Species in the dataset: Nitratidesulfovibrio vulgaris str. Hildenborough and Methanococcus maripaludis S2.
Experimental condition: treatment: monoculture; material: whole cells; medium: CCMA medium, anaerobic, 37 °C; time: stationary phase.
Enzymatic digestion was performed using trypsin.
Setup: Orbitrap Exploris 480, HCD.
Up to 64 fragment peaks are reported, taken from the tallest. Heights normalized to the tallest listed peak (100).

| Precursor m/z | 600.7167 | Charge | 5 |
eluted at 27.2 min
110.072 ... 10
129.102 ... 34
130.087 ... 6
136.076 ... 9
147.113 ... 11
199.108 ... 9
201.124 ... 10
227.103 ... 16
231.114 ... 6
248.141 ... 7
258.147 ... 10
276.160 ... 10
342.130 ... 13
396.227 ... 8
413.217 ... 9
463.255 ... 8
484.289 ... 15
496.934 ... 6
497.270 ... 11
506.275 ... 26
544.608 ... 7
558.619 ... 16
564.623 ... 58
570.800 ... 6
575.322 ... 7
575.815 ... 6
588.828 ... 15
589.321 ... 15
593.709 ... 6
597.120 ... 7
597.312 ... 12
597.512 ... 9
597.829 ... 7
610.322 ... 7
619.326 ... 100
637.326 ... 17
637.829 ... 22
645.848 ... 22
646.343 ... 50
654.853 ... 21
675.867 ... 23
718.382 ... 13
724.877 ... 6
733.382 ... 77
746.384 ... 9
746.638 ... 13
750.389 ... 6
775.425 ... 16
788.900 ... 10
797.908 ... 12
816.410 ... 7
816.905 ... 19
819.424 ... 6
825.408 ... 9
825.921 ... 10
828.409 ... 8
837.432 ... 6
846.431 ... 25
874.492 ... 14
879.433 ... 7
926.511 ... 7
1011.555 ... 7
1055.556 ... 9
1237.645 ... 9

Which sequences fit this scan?
QFSKYLEKGLNPEDLPEHVEELKEK
Probability correct: 99%

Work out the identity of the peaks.
619.326: y10 2+
733.382: y12 2+
564.623: y14 3+
646.343: b11-NH3 2+
129.102: y1-H2O
506.275: y8 2+
846.431: y14 2+
675.867: y11 2+
645.848: b11-H2O 2+
654.853: b11 2+
816.905: b14-NH3 2+
775.425: y6
227.103: PE internal
589.321: b10-NH3 2+
588.828: b10-H2O 2+
874.492: y7
342.130: PED internal
797.908: y13 2+
597.312: p-NH3 5+
497.270: y8-H2O 2+
147.113: y1
110.072: immonium H
276.160: y2
788.900: y13-H2O 2+
258.147: y2-H2O
199.108: PE-CO internal
1237.645: y10
136.076: immonium Y
825.408: b14 2+
597.512: p-NH3 5+ 13C
413.217: y10 3+
828.409: b21 3+
597.120: p-H2O 5+
879.433: b7-NH3
597.829: b10 2+
816.410: b14-H2O 2+
1011.555: y8
610.322: y10-H2O 2+
248.141: a2
570.800: y9 2+
837.432: y14-H2O 2+
724.877: y12-NH3 2+
130.087: y1-NH3
750.389: b6-NH3

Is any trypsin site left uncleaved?
3 (after K4, K8 and K23).

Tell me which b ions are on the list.
b10, b11, b14 and b21.